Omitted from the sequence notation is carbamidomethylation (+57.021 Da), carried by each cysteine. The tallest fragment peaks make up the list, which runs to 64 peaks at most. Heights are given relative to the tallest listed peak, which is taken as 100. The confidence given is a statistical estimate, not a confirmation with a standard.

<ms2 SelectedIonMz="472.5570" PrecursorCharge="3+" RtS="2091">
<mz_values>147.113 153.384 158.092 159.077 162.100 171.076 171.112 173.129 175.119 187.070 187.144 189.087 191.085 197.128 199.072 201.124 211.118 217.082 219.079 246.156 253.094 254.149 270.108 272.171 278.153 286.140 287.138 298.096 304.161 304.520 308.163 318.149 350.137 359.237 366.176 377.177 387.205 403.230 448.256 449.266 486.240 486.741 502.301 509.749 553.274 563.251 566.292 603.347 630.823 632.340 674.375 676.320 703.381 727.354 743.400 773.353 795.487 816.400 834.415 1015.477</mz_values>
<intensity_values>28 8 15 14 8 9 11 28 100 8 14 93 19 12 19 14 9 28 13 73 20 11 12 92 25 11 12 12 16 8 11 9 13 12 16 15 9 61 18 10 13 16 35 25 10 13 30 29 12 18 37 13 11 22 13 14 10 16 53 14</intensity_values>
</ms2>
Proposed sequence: DTLDHCATVVER [very strong, 99%]
Share of listed intensity explained: 38%
Protein: Tyrosine ammonia-lyase (Rmet_0231, Q1LRV9)
Protein positions: 316-327
Taxon: Cupriavidus metallidurans
Order not shown by the fragments: D1-T2, L3-D4, C6-A7
Identified fragments:
| m/z | ion |
|---|---|
| 158.092 | y1-NH3+ |
| 175.119 | y1+ |
| 189.087 | a2+ |
| 199.072 | b2-H2O+ |
| 217.082 | b2+ |
| 287.138 | y2-NH3+ |
| 304.161 | y2+ |
| 366.176 | int LDH |
| 403.230 | y3+ |
| 486.240 | y8++ |
| 502.301 | y4+ |
| 603.347 | y5+ |
| 816.400 | y7-H2O+ |
| 834.415 | y7+ |

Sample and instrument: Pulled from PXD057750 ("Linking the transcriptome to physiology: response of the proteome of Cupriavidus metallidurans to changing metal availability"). The sample under study is from Cupriavidus metallidurans CH34. Sample details: medium: Tris-buffered mineral salt medium with sodium gluconate. Digestion of the proteins employed trypsin. Fragment spectra were generated by HCD and measured on Orbitrap Exploris 480.